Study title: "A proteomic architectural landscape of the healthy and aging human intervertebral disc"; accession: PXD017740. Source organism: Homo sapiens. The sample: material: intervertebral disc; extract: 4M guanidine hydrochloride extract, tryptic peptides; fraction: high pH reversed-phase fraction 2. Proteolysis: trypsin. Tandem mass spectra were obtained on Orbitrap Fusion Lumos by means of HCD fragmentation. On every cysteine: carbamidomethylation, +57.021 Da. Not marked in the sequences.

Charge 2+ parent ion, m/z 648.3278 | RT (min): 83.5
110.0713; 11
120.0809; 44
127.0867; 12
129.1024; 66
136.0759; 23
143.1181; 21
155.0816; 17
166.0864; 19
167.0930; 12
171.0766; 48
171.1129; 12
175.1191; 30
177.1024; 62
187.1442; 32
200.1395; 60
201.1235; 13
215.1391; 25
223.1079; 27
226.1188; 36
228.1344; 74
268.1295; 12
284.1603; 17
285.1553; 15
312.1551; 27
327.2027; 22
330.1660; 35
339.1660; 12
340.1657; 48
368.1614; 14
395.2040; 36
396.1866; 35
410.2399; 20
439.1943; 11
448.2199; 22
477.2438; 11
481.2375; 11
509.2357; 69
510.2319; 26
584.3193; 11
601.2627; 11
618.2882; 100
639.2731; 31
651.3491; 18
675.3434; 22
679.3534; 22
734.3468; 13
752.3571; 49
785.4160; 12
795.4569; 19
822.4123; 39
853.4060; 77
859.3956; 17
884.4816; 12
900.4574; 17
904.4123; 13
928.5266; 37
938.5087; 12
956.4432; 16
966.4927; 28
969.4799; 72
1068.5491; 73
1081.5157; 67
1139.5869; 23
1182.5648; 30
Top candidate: ITDLTLEDYGR
Estimated confidence: very high, 99%
Modified residues: none | Molecular formula: C56H90N14O21 | Calculated monoisotopic mass: 1294.6405 Da | Precursor mass error: +0.4 ppm | Explained intensity: 27% | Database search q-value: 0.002 | Taxon: Homo sapiens | Observed mass: 1294.641 Da
Explained peaks:
110.0713; 11 <n/a>
120.0809; 44 <n/a>
127.0867; 12 <n/a>
129.1024; 66 <n/a>
136.0759; 23 <imm(Y)>
143.1181; 21 <n/a>
155.0816; 17 <n/a>
166.0864; 19 <n/a>
167.0930; 12 <n/a>
171.0766; 48 <n/a>
171.1129; 12 <n/a>
175.1191; 30 <y1>
177.1024; 62 <n/a>
187.1442; 32 <a2>
200.1395; 60 <n/a>
201.1235; 13 <n/a>
215.1391; 25 <b2>
223.1079; 27 <n/a>
226.1188; 36 <n/a>
228.1344; 74 <n/a>
268.1295; 12 <n/a>
284.1603; 17 <n/a>
285.1553; 15 <n/a>
312.1551; 27 <b3-H2O>
327.2027; 22 <n/a>
330.1660; 35 <b3>
339.1660; 12 <n/a>
340.1657; 48 <n/a>
368.1614; 14 <n/a>
395.2040; 36 <y3>
396.1866; 35 <n/a>
410.2399; 20 <n/a>
439.1943; 11 <n/a>
448.2199; 22 <n/a>
477.2438; 11 <n/a>
481.2375; 11 <n/a>
509.2357; 69 <n/a>
510.2319; 26 <y4>
584.3193; 11 <n/a>
601.2627; 11 <n/a>
618.2882; 100 <n/a>
639.2731; 31 <y5>
651.3491; 18 <n/a>
675.3434; 22 <n/a>
679.3534; 22 <n/a>
734.3468; 13 <y6-H2O>
752.3571; 49 <y6>
785.4160; 12 <n/a>
795.4569; 19 <n/a>
822.4123; 39 <n/a>
853.4060; 77 <y7>
859.3956; 17 <n/a>
884.4816; 12 <n/a>
900.4574; 17 <n/a>
904.4123; 13 <n/a>
928.5266; 37 <n/a>
938.5087; 12 <n/a>
956.4432; 16 <n/a>
966.4927; 28 <y8>
969.4799; 72 <n/a>
1068.5491; 73 <n/a>
1081.5157; 67 <y9>
1139.5869; 23 <n/a>
1182.5648; 30 <y10>